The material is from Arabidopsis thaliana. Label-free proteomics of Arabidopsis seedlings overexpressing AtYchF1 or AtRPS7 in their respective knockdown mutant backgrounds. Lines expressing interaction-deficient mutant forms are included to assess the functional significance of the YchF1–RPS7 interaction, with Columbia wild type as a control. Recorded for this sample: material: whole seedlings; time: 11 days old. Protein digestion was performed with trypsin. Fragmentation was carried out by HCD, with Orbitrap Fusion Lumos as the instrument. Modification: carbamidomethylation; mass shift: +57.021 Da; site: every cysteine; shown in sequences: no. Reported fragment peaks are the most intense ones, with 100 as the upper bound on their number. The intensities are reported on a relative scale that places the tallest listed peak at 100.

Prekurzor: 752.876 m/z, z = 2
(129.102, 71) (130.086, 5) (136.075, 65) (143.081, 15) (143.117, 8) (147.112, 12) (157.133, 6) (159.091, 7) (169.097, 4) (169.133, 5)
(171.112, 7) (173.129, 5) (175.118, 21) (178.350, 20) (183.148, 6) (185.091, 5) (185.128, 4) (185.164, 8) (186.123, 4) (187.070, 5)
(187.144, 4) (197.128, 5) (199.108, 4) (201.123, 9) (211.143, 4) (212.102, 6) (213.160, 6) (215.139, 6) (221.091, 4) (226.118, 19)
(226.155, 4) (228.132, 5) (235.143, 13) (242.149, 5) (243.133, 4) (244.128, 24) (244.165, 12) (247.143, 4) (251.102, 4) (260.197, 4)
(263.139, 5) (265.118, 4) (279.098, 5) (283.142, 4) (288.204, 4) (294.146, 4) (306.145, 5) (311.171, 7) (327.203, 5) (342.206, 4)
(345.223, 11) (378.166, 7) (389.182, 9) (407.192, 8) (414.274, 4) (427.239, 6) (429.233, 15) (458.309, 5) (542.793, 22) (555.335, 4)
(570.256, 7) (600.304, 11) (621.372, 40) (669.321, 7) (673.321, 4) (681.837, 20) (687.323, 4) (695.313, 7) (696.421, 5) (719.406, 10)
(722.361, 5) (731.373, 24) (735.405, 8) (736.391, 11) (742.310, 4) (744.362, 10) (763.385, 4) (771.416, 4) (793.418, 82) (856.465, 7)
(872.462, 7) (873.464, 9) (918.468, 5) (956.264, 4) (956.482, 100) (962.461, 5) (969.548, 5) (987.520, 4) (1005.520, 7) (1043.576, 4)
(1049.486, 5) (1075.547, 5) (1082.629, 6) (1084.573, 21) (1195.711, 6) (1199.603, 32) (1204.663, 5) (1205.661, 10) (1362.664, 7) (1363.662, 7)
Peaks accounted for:
175.118 y1
288.204 y2
345.223 y3
458.309 y4
621.372 y5
736.391 y6
793.418 y7
956.482 y8
1084.573 y9
542.793 y9++
1199.603 y10
600.304 y10++
1362.664 y11
681.837 y11++
143.081 b1
306.145 b2
673.321 y11-NH3++
744.362 p-NH3++
143.117 int. IG-CO
171.112 int. IG
221.091 int. YG
244.128 int. DK
251.102 int. YD-CO
279.098 int. YD
407.192 int. YDK
570.256 int. YDKY
136.075 imm. Y
1363.662 y11 M+1
Peptide matches:
* [Carbamyl]-VYDKYGDYIGIR: 90%
Mods: carbamylation on the N-terminus; Formula: C69H101N17O21; Theoretical neutral mass: 1503.7358 Da; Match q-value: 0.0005; Neutral mass: 1503.737 Da